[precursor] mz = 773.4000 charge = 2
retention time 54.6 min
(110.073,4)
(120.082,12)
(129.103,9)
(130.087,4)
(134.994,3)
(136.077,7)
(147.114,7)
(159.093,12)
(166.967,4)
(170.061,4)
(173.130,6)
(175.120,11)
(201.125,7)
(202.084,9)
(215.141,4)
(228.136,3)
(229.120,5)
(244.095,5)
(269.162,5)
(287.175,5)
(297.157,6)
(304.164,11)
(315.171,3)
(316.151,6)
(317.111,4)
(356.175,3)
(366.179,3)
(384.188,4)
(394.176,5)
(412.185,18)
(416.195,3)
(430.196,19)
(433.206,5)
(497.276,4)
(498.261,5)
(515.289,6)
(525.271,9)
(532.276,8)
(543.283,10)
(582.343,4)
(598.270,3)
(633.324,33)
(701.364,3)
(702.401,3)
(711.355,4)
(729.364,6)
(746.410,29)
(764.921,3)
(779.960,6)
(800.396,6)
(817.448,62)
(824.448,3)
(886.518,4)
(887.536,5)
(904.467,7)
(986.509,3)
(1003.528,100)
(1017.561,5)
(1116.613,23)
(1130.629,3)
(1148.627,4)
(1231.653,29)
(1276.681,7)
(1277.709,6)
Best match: GGSLDIWAITVEER [0.99]
Molecular formula: C68H108N18O23
Theoretical neutral mass: 1544.7835 Da
Error: +1.3 ppm
Explained intensity: 69%
Precursor neutral mass: 1544.785 Da
Annotation: 175.120 (y1), 304.164 (y2), 433.206 (y3), 532.276 (y4), 633.324 (y5), 746.410 (y6), 817.448 (y7), 1003.528 (y8), 1116.613 (y9), 202.084 (b3), 315.171 (b4), 430.196 (b5), 543.283 (b6), 729.364 (b7), 800.396 (b8), 986.509 (y8-NH3), 297.157 (b4-H2O), 412.185 (b5-H2O), 525.271 (b6-H2O), 711.355 (b7-H2O), 287.175 (a4), 515.289 (a6), 701.364 (a7), 173.130 (SL-CO internal), 201.125 (SL internal), 215.141 (IT internal), 229.120 (LD internal), 316.151 (SLD internal), 159.093 (immonium W)

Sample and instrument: The sample analysed here came from Homo sapiens. Fragmented using HCD.